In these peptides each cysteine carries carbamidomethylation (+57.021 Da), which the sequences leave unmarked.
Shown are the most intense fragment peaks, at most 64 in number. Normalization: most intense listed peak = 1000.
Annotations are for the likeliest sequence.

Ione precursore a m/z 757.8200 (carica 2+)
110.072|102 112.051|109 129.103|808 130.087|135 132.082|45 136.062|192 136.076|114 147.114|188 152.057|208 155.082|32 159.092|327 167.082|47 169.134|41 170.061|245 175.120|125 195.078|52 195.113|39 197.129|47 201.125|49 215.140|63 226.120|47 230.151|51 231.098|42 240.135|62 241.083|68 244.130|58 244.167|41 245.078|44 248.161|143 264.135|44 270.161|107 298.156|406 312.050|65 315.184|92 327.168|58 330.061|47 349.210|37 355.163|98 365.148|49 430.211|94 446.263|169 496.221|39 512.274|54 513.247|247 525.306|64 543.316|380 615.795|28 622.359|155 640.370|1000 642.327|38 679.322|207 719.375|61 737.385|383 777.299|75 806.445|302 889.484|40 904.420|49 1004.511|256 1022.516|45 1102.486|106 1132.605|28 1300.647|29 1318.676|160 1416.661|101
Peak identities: 147.114 y1 +K, 248.161 y2 +T, 349.210 y3 +T, 446.263 y4 +P, 543.316 y5 +P, 640.370 y6 +P, 904.420 y8 +PS(ph), 315.184 b2 +WK, 430.211 b3 +D, 129.103 y1-H2O, 130.087 y1-NH3, 230.151 y2-H2O, 525.306 y5-H2O, 622.359 y6-H2O, 806.445 y8-H3PO4, 1102.486 y10-H3PO4, 615.795 y11-H3PO4++, 298.156 b2-NH3, 513.247 b4-H3PO4, 777.299 b6-H3PO4, 195.113 internal-PP, 244.130 internal-KD, 159.092 Imm-W
Proposed peptide: WKDT(ph)PS(ph)PPPTTK (0.99)
Modified residues: phosphorylation on T4 and phosphorylation on S6
Formula: C62H97N15O25P2
Error: -0.1 ppm
Explained intensity: 57%
Protein match: Protein kinase domain-containing protein (A0A913WRT2)
Residues: 133-144
Neutral mass: 1513.625 Da
Residues whose order the peaks leave open: W1-K2, P5-S6

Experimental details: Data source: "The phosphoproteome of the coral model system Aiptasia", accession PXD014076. Sample organism: Exaiptasia diaphana. Conditions of this sample: material: whole anemones; extract: TiO2 phosphopeptide enrichment after high pH fractionation. Protein cleavage by trypsin. Fragment peaks have been charge-reduced to 1+ wherever their charge could be determined.